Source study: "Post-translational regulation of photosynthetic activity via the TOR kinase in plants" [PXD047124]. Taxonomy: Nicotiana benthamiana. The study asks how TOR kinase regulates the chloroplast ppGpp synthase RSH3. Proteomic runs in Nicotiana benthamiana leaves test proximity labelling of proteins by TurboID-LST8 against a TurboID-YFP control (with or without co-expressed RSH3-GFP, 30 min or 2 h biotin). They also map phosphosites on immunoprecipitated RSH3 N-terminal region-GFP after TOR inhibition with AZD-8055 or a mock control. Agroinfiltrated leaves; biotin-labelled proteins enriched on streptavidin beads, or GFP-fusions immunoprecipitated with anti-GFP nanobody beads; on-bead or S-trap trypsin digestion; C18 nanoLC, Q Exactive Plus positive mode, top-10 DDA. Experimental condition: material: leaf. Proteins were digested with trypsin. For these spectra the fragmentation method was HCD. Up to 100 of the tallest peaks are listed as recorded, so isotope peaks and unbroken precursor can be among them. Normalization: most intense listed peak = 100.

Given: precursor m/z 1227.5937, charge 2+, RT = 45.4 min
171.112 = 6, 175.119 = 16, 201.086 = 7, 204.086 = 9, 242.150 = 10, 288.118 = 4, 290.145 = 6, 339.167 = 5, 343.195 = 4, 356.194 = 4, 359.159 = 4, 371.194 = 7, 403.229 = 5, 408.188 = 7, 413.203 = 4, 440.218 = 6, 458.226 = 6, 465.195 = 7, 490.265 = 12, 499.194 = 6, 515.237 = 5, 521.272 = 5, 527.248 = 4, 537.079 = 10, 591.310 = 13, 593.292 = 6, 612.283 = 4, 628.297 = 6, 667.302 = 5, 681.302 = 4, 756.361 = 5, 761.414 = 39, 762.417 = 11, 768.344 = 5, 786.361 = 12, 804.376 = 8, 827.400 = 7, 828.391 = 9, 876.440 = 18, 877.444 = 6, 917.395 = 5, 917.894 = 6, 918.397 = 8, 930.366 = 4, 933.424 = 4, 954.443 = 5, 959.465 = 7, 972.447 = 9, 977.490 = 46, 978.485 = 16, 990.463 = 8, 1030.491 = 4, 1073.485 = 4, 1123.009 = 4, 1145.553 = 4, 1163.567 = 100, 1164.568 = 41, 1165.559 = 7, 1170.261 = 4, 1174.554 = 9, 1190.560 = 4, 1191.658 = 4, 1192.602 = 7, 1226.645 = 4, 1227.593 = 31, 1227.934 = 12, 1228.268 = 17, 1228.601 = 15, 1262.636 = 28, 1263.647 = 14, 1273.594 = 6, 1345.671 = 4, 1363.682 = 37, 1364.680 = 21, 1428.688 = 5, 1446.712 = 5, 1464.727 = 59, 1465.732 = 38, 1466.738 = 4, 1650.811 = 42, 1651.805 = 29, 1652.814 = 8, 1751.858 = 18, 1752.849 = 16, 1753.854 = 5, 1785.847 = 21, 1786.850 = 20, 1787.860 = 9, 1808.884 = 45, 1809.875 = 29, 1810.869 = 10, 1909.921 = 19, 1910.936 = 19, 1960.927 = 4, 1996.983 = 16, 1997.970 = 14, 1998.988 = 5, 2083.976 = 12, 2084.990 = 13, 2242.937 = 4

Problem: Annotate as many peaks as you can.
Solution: b2 at 171.11; y1 at 175.12; int AE at 201.09; b3 at 242.15; int AES at 288.12; y2 at 290.15; a4 at 343.20; b4 at 371.19; y3 at 403.23; b5-H2O at 440.22; b5 at 458.23; y4 at 490.27; b6-H2O at 527.25; y5 at 591.31; b7-H2O at 628.30; y7 at 761.41; y7 isotope at 762.42; b9-H2O at 786.36; b9 at 804.38; y8 at 876.44; y8 isotope at 877.44; b10-H2O at 972.45; y9 at 977.49; y9 isotope at 978.49; b10 at 990.46; b11-H2O at 1073.49; y10-H2O at 1145.55; y10 at 1163.57; y10 isotope at 1164.57; precursor^2+ at 1227.59; y11 at 1262.64; y11 isotope at 1263.65; b13-H2O at 1273.59; y12-H2O at 1345.67; y12 at 1363.68; y12 isotope at 1364.68; y13-H2O at 1446.71; y13 at 1464.73; y13 isotope at 1465.73; y13 2nd isotope at 1466.74; y14 at 1650.81; y14 isotope at 1651.81; y14 2nd isotope at 1652.81; y15 at 1751.86; y15 isotope at 1752.85; y15 2nd isotope at 1753.85; y16 at 1808.88; y16 isotope at 1809.88; y16 2nd isotope at 1810.87; y17 at 1909.92; y17 isotope at 1910.94; y19 at 2083.98; y19 isotope at 2084.99

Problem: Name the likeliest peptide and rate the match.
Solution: VAAESSTGTWTTVWTDGLTSLDR, probability 99%

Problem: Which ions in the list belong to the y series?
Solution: y1, y2, y3, y4, y5, y7, y8, y9, y10, y11, y12, y13, y14, y15, y16, y17 and y19.

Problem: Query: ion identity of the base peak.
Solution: Assignment for m/z 1163.567: y10, i.e. the last 10 residues (WTDGLTSLDR), charge 1+.